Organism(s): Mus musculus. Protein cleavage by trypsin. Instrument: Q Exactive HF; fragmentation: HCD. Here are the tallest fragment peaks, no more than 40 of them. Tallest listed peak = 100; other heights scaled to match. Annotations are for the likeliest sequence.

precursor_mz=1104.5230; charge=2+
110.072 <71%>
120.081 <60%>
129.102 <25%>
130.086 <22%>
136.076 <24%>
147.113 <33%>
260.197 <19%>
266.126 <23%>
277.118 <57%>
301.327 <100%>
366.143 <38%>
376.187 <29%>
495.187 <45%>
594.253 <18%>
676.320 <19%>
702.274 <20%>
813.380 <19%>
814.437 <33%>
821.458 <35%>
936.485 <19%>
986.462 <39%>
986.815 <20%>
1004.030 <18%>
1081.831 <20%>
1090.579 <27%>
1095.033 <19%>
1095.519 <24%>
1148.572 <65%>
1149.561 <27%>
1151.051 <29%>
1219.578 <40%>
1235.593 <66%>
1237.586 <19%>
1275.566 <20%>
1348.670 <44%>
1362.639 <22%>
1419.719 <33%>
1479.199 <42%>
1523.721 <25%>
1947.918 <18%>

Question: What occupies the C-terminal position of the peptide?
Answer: Lysine, written K.

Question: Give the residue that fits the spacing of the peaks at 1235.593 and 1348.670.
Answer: The distance between the peaks is 113.077, which fits the residue mass of leucine or isoleucine (L/I), 113.084.

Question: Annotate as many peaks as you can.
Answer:
mz,ion
147.113,y1 +K
821.458,y7
936.485,y8 +D
1148.572,y10 +PD
1235.593,y11 +S
1348.670,y12 +L
1419.719,y13 +A
277.118,b2 +FE
376.187,b3 +V
129.102,y1-18
130.086,y1-17
1095.519,prec-18^2
120.081,F immonium
136.076,Y immonium

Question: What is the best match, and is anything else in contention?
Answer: FEVFCYALSPDDGTNFRVK
Posterior probability: 99%

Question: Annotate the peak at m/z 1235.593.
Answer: The ion at m/z 1235.593 is y11, corresponding to the last 11 residues (SPDDGTNFRVK), charge 1+.

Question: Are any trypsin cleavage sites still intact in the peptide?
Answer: 1 in total, after R17.

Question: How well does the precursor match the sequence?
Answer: The error is -1.9 ppm relative to the theoretical m/z of 1104.5251.

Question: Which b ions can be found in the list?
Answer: b2 and b3.